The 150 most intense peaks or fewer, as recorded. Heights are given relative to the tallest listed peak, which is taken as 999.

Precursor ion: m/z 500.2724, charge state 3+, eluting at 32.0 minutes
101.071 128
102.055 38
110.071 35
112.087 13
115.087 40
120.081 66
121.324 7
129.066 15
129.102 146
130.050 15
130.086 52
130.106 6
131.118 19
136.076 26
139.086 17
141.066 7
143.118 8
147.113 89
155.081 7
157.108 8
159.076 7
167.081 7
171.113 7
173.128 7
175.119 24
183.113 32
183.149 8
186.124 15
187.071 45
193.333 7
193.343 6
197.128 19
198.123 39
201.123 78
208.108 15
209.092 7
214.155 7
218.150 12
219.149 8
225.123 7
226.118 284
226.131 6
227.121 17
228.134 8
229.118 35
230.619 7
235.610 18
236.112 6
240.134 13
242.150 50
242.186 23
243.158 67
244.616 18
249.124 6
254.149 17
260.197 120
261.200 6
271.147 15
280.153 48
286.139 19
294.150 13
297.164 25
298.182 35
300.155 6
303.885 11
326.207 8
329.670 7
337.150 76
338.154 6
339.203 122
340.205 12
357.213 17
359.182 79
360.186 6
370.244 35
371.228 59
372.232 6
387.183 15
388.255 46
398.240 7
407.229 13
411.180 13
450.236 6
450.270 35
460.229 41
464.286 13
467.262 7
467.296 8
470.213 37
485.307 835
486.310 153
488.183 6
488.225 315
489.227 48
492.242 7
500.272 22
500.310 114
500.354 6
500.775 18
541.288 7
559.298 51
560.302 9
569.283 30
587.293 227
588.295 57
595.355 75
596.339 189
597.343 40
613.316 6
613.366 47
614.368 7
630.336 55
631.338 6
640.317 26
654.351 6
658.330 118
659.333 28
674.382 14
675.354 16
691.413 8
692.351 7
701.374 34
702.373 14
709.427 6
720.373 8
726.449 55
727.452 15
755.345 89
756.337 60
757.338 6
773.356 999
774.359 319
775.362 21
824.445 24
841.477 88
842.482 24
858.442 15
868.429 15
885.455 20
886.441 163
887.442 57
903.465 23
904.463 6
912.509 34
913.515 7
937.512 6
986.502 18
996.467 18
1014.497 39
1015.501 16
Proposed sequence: RW(ox)EVADLQPQLK [0.75]
Neutral mass: 1497.795 Da
Labelled peaks:
- Imm-Q, 101.07
- Imm-E, 102.06
- Imm-R-17, 112.09
- y1-18, 129.10
- y1-17, 130.09
- y1-18 iso1, 130.11
- int VA-28, 143.12
- y1, 147.11
- int AD-28, 159.08
- int VA, 171.11
- int AD, 187.07
- int QP-28, 198.12
- int EV-28, 201.12
- int LQ-28, 214.16
- int QP, 226.12
- int QP iso1, 227.12
- int EV, 229.12
- b3-18^2+, 235.61
- b3-18^2+ iso1, 236.11
- int LQ, 242.15
- y2-18, 242.19
- y4^2+, 243.16
- b3^2+, 244.62
- y2, 260.20
- y2 iso1, 261.20
- int VAD, 286.14
- b4^2+, 294.15
- int EVA, 300.16
- b5^2+, 329.67
- int LQP, 339.20
- int LQP iso1, 340.21
- b2, 359.18
- b2 iso1, 360.19
- y3-18, 370.24
- y3-17, 371.23
- y3-17 iso1, 372.23
- b6^2+, 387.18
- y3, 388.26
- a3, 460.23
- int LQPQ, 467.26
- y4-18, 467.30
- b3-18, 470.21
- y4, 485.31
- y4 iso1, 486.31
- b3, 488.23
- b3 iso1, 489.23
- parent^3+, 500.27
- a4, 559.30
- a4 iso1, 560.30
- b4-18, 569.28
- b4, 587.29
- b4 iso1, 588.30
- y5-17, 596.34
- y5-17 iso1, 597.34
- y5, 613.37
- y5 iso1, 614.37
- a5, 630.34
- a5 iso1, 631.34
- b5-18, 640.32
- b5, 658.33
- b5 iso1, 659.33
- y6-17, 709.43
- y6, 726.45
- y6 iso1, 727.45
- b6-18, 755.35
- b6-17, 756.34
- b6-17 iso1, 757.34
- b6, 773.36
- b6 iso1, 774.36
- b6 iso2, 775.36
- y7-17, 824.45
- y7, 841.48
- y7 iso1, 842.48
- a7, 858.44
- b7-18, 868.43
- b7, 886.44
- b7 iso1, 887.44
- y8, 912.51
- y8 iso1, 913.52
- a8, 986.50
- b8, 1014.50
- b8 iso1, 1015.50

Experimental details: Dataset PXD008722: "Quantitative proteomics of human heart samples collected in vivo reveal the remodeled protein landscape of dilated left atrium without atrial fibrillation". The sample was sourced from Homo sapiens. The sample was digested using trypsin. Tandem mass spectra were obtained on Q Exactive by means of HCD fragmentation.